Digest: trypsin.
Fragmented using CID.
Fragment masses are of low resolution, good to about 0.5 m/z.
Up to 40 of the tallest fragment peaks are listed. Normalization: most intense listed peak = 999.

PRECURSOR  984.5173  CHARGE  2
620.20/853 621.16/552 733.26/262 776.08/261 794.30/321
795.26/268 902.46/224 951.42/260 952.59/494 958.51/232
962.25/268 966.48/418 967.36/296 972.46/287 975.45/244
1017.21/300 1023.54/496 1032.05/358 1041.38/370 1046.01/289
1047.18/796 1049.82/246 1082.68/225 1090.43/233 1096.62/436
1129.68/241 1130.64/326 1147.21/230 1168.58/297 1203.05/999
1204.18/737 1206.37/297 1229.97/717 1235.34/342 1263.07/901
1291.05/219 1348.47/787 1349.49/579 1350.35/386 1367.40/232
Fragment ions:
  620.20 y5
  733.26 y6
  951.42 y8
  902.46 b7
  1017.21 b8
  1235.34 b10
  1348.47 b11
  975.45 p-H2O 2+
  1349.49 b11 isotope
Suggested sequence: LFIIDYHDAFLPYVNK (90%)
Error: +0.4 ppm
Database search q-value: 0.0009
Neutral mass: 1967.020 Da